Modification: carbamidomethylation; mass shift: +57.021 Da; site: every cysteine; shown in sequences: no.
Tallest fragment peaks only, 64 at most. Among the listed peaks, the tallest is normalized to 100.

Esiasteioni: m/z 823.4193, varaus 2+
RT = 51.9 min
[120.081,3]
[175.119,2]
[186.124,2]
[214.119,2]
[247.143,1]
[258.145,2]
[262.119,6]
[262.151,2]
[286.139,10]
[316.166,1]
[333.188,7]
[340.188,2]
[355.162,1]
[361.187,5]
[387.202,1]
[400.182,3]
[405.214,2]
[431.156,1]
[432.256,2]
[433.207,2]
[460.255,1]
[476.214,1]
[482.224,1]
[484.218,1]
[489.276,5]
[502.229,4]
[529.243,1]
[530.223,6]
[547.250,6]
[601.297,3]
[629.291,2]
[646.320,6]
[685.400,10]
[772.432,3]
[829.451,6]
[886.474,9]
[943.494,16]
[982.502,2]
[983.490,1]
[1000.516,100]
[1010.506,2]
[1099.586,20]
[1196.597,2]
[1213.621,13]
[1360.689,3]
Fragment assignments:
  120.08 F immonium
  175.12 y1
  186.12 NV-CO internal
  214.12 NV internal
  247.14 VF internal
  258.15 a3
  262.12 FN internal
  262.15 y2
  286.14 b3
  333.19 y3
  361.19 VFN internal
  405.21 a4
  432.26 y4
  433.21 b4
  460.26 VFNV internal
  476.21 DVFN internal
  489.28 y5
  529.24 b5-H2O
  530.22 b5-NH3
  547.25 b5
  629.29 b6-NH3
  646.32 b6
  685.40 y7
  772.43 y8
  829.45 y9
  886.47 y10
  943.49 y11
  982.50 y12-H2O
  983.49 y12-NH3
  1000.52 y12
  1099.59 y13
  1196.60 y14-NH3
  1213.62 y14
  1360.69 y15
Candidate: ADVFNVGGGGSPVGVASR (99%)
Modifications: none; Mass error: +1.3 ppm; Matched intensity: 93%; Backbone bonds with an ion: 14 of 17; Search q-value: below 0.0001; From protein: Uncharacterized protein (SMACR_01889, A0A8S8ZYN0); Position in protein: 253-270; Organism: Sordaria macrospora; Precursor neutral mass: 1644.824 Da

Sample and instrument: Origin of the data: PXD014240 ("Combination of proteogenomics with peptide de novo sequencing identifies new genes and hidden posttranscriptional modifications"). Species sampled: Sordaria macrospora. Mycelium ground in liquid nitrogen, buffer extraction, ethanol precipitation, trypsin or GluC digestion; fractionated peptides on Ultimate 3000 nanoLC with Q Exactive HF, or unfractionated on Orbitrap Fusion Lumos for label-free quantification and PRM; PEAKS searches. Sample conditions: strain: R19027 (wild type); genotype: wild type; genome: PRJNA391581; material: mycelium; time: 7 days; medium: BMM liquid medium; method: trypsin digestion, pH 8. Proteins were digested with trypsin.